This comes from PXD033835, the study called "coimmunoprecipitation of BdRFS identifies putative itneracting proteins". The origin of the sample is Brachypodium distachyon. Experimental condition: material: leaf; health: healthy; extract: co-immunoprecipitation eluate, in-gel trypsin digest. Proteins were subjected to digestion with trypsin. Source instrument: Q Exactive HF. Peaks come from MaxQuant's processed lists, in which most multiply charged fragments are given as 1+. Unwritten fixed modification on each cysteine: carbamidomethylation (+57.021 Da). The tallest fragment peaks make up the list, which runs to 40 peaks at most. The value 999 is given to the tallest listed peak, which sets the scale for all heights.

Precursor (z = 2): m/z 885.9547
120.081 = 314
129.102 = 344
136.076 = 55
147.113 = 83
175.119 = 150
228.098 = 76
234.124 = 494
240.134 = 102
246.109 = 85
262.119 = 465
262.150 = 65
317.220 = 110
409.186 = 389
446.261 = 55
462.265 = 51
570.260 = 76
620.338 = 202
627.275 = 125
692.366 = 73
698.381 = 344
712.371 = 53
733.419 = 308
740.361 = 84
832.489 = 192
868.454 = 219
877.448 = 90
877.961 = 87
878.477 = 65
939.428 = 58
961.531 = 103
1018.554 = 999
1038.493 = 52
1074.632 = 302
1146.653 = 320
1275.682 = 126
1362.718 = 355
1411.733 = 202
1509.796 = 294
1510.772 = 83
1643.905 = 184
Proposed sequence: NFFSEKGEVLSATVSR - very high, 99%
Mods: none | Intensity explained: 64% | Bonds covered: 12 of 15 | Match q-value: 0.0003 | From protein: Small ribosomal subunit protein cS22 (LOC100825966, A0A0Q3ETT0) | Protein positions: 186-201
Peak identities:
* 175.12 = y1
* 262.15 = y2
* 462.27 = y4
* 620.34 = y6
* 733.42 = y7
* 832.49 = y8
* 961.53 = y9
* 1018.55 = y10
* 1146.65 = y11
* 1275.68 = y12
* 1362.72 = y13
* 1509.80 = y14
* 262.12 = b2
* 409.19 = b3
* 939.43 = b8
* 1038.49 = b9
* 234.12 = a2
* 877.45 = precursor-NH3++
* 120.08 = immonium F